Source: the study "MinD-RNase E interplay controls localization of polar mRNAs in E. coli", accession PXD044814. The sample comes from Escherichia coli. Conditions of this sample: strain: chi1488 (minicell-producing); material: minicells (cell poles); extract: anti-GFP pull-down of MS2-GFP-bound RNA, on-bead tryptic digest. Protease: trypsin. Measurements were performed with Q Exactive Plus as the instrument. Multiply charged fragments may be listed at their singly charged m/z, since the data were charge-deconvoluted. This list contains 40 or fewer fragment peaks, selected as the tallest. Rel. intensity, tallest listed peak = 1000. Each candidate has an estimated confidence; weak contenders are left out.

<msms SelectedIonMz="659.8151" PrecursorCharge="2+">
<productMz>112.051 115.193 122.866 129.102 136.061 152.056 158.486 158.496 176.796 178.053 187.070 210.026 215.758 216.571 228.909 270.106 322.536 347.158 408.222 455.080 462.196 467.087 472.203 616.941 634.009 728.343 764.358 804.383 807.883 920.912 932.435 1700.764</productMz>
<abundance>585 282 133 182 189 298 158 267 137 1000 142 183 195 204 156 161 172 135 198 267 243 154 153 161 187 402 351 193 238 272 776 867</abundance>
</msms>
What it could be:
* GETVGAQLTGDDR (prob. 90%)
Formula: C52H87N17O23
Monoisotopic mass: 1317.6161 Da
Mass error: -0.3 ppm
Bonds covered: 4 of 12
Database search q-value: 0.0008
Protein: Bifunctional protein PutA (putA, P09546)
Residues: 835-847
Organism: Escherichia coli
Precursor neutral mass: 1317.616 Da
Residues the ladder does not order: G1-E2, T3-V4, G5-A6, Q7-T9, G10-R13
Matched peaks:
y9	932.435
y4	462.196
y7	804.383
b3-H2O	270.106
b2	187.070